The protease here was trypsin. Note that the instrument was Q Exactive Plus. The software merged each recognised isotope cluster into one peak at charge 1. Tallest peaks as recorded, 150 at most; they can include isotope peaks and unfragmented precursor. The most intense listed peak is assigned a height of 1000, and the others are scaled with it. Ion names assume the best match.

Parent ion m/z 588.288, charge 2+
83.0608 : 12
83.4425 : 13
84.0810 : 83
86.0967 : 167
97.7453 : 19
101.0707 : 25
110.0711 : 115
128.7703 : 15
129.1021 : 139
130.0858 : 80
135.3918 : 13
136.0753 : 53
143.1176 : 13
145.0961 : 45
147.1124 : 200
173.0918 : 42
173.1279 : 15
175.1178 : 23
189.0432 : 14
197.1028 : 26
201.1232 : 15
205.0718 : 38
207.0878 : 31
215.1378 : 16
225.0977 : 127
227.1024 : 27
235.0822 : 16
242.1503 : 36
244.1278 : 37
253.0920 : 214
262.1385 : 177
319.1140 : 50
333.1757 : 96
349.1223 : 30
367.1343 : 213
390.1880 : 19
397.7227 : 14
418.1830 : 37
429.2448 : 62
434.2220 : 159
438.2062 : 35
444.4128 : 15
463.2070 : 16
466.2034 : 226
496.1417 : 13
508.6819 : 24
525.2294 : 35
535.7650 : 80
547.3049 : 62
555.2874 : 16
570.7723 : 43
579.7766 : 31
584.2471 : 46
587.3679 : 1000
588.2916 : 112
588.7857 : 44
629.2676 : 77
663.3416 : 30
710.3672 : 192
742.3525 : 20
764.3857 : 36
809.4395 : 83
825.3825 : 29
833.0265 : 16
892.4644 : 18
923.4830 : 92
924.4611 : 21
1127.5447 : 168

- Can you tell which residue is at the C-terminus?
  Residue: lysine (K).

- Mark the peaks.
  147.1124,y1
262.1385,y2
333.1757,y3
434.2220,y4
547.3049,y5
629.2676,b5
742.3525,b6
129.1021,y1-18
130.0858,y1-17
244.1278,y2-18
825.3825,b7-18
579.7766,precursor-17(2+)
84.0810,immonium K-17
86.0967,immonium L/I
110.0711,immonium H

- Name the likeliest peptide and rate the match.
  #1 FNHETLTADK: firm